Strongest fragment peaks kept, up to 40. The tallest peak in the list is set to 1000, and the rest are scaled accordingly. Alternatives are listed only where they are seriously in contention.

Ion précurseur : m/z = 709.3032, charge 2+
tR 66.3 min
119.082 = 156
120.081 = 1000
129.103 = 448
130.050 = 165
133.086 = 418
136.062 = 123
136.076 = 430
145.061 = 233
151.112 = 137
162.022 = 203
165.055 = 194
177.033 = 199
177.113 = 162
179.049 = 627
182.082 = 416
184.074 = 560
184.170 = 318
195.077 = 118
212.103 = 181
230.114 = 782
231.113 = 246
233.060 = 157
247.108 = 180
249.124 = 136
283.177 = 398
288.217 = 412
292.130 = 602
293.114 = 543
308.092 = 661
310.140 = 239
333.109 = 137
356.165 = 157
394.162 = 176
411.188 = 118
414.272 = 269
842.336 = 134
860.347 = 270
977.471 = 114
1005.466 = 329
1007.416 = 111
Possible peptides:
1) DGPDM(ox)QSLFTQY	0.90
Molecular formula: C61H88N14O23S; Calculated mass: 1416.5867 Da; Precursor error: +3.6 ppm; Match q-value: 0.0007; Organism: Mus musculus; Neutral mass: 1416.592 Da
Identified fragments: 120.081: imm. F | 136.076: imm. Y | 145.061: a2 | 182.082: y1 | 292.130: y2-H2O | 293.114: y2-NH3 | 310.140: y2 | 394.162: y3-NH3 | 411.188: y3 | 842.336: b8-H2O | 860.347: b8 | 1007.416: b9

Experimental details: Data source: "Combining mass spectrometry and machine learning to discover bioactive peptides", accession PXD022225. The analysed material came from Mus musculus. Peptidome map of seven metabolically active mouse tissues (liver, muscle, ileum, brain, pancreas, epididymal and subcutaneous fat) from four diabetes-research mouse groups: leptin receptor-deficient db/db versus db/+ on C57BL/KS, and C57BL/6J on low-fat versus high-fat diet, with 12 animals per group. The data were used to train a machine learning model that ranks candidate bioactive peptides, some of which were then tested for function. Note that the peptides were measured with no protease digestion. Fragmentation method: HCD.